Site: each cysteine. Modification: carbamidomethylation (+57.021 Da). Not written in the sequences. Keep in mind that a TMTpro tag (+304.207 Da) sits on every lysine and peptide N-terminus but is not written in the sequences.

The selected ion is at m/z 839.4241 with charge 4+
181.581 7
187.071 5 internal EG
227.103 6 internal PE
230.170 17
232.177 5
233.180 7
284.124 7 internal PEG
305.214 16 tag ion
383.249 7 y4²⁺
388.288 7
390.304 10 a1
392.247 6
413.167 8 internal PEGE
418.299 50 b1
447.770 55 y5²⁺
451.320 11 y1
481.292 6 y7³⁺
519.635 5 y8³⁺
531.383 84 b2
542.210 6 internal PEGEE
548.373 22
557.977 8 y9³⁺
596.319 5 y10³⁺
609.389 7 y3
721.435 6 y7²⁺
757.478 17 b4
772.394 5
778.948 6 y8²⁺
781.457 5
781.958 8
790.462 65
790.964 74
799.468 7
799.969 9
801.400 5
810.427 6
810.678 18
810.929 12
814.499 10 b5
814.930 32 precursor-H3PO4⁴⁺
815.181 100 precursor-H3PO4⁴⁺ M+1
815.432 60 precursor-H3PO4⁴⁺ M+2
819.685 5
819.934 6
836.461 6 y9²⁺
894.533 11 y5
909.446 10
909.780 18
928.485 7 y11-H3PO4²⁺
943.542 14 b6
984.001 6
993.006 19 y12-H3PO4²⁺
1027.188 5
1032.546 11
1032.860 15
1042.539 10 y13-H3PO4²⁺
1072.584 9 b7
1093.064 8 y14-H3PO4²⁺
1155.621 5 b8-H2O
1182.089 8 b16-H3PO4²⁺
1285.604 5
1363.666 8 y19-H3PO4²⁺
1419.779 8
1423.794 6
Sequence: LLPEGEETVES[+79.9663]DDDKDERASK, confident
Modifications: phosphorylation on S11 | Elemental formula: C120[13C]21H232N29[15N]6O55P | Precursor mass error: -0.7 ppm | Cleavages seen: 14 of 20 | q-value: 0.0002 | Organism: Mus musculus | Precursor neutral mass: 3353.667 Da | Order not shown by the fragments: P3-E4, T8-S11, K15-D16, A19-S20

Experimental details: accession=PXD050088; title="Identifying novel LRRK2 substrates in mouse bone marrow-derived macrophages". This one is from Mus musculus. Sample details: material: bone marrow-derived macrophages. Digest: trypsin. Instrument and fragmentation method: Orbitrap Eclipse, HCD.